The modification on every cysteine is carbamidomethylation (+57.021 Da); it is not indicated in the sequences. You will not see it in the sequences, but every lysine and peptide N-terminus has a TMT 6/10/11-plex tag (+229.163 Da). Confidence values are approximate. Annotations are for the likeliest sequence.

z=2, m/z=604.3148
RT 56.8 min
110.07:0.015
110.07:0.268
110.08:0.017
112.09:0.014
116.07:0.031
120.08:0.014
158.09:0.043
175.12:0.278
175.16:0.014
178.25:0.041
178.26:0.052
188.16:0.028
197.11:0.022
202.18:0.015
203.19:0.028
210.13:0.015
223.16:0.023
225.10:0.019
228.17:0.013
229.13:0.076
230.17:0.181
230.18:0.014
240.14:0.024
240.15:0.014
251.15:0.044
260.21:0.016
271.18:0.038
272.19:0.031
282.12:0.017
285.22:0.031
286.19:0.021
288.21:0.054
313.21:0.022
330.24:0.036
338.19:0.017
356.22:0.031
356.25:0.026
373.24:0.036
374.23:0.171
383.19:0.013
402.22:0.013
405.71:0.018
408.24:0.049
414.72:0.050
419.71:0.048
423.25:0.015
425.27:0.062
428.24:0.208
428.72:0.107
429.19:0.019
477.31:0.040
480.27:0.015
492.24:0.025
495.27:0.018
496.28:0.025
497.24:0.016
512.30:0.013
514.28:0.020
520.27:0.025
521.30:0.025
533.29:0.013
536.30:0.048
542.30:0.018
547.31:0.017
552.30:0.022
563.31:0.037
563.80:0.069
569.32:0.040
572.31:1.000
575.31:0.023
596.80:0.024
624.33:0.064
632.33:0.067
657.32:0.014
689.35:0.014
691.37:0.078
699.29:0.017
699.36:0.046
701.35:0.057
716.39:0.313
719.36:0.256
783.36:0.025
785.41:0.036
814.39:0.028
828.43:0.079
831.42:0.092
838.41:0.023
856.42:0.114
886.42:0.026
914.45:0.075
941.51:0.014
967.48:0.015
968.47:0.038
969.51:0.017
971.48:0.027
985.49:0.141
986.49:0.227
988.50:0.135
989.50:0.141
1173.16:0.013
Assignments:
175.12: y1
288.21: y2
425.27: y3
512.30: y4
569.32: y5
716.39: y6
831.42: y7
492.24: b2
783.36: b5
158.09: y1-NH3
271.18: y2-NH3
408.24: y3-NH3
495.27: y4-NH3
552.30: y5-NH3
699.36: y6-NH3
814.39: y7-NH3
428.24: b2-CH4SO
575.31: b3-CH4SO
632.33: b4-CH4SO
719.36: b5-CH4SO
856.42: b6-CH4SO
969.51: b7-CH4SO
572.31: prec-CH4SO^2
282.12: int(GSH)
338.19: int(SHL)
429.19: int(FGSH)
110.07: imm(H)
112.09: imm(R-NH3)
120.08: imm(F)
230.17: tag ion
Interpretation: M(ox)DFGSHLR, 99%
Elemental formula: C49[13C]4H83N14[15N]O15S; Bonds covered: 7 of 7; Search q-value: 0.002; Measured neutral mass: 1206.615 Da; Residues whose order the peaks leave open: none

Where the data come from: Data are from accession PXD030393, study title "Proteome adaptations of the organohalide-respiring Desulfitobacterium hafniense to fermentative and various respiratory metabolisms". The sample derives from Desulfitobacterium hafniense DCB-2. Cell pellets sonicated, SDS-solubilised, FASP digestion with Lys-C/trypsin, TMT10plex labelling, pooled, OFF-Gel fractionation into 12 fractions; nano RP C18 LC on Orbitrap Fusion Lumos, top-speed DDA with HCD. Sample details: strain: DCB-2; material: cells; extract: OFF-Gel peptide fraction; fraction: 10. The protein sample was treated with trypsin for digestion. Note that the data were acquired on Orbitrap Fusion Lumos with HCD fragmentation.